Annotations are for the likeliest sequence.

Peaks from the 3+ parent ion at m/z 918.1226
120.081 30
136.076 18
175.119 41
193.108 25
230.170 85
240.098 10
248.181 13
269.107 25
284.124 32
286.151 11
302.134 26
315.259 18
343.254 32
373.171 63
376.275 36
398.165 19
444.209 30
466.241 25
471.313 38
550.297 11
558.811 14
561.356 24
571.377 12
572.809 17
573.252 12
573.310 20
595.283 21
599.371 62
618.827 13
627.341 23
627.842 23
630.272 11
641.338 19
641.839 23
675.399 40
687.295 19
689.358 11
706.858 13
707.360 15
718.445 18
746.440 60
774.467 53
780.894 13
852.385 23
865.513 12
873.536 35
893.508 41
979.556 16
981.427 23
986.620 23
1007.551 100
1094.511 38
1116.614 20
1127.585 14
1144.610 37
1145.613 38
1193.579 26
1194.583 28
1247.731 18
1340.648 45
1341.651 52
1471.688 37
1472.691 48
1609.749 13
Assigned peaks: {"120.081": "Imm-F", "136.076": "Imm-Y", "175.119": "y(1)", "230.170": "cleaved tag", "269.107": "int(HM)", "286.151": "y(2)-NH3", "315.259": "a(1)", "343.254": "b(1)", "466.241": "y(3)", "471.313": "b(2)", "571.377": "a(3)", "572.809": "b(7)²⁺", "573.310": "b(7)²⁺ iso1", "595.283": "y(4)", "599.371": "b(3)", "641.338": "b(8)²⁺", "641.839": "b(8)²⁺ iso1", "706.858": "b(9)²⁺", "707.360": "b(9)²⁺ iso1", "718.445": "a(4)", "746.440": "b(4)", "852.385": "y(6)", "865.513": "a(5)", "893.508": "b(5)", "979.556": "a(6)", "981.427": "y(7)", "1007.551": "b(6)", "1094.511": "y(8)", "1116.614": "a(7)", "1127.585": "b(7)-NH3", "1144.610": "b(7)", "1145.613": "b(7) iso1", "1193.579": "y(9)", "1194.583": "y(9) iso1", "1340.648": "y(10)", "1341.651": "y(10) iso1", "1471.688": "y(11)", "1472.691": "y(11) iso1"}
Hits:
1) [TMT6plex]-LQQFFNHHMFVLEQEEYQR (prob. 99%)
Modified residues: a TMT 6/10/11-plex tag on the N-terminus; Chemical formula: C123[13C]4H183N32[15N]O34S; Share of listed intensity explained: 66%; Bond coverage: 16 of 18; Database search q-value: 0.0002; Protein's organism: Drosophila melanogaster; Residues the ladder does not order: Q14-E15, Y17-Q18

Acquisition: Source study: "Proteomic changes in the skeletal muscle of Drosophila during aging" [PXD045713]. Material from Drosophila melanogaster was analysed. Recorded for this sample: run type: fraction series; strain: w1118; material: thorax (skeletal muscle), male; mixed conditions: age 1 week and 8 weeks; fraction: 11. The protein sample was treated with trypsin for digestion. Peptides were fragmented with HCD and the spectra were recorded on Orbitrap Fusion.